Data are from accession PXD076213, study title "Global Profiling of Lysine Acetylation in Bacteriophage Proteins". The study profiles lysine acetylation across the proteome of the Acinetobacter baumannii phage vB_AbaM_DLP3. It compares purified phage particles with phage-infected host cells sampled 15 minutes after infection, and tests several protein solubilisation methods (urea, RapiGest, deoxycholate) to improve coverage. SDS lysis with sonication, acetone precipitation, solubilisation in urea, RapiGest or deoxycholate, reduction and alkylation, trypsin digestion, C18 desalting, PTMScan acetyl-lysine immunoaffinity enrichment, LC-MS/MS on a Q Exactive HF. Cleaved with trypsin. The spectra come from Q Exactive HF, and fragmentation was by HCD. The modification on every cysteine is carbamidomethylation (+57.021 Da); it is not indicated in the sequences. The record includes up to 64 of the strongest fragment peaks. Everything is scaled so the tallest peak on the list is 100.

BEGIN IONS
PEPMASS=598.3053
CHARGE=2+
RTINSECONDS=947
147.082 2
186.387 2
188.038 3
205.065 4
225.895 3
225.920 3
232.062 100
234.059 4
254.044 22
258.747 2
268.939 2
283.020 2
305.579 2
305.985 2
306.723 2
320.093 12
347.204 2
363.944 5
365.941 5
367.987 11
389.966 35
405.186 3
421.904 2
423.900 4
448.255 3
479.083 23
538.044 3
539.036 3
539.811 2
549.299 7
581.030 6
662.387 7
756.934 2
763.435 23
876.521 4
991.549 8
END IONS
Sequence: GM(ox)DITITTTAR
Probability: 0.99
Close rivals: n/a
Mods: oxidation on M2
Error: +3.9 ppm
Share of listed intensity explained: 21%
Backbone bonds with an ion: 7 of 10
Precursor neutral mass: 1194.596 Da
Residues the ladder does not order: G1-M2, T9-R11
Ions assigned:
b(2)	205.065
b(3)	320.093
y(3)	347.204
y(4)	448.255
y(5)	549.299
y(6)	662.387
y(7)	763.435
y(8)	876.521
y(9)	991.549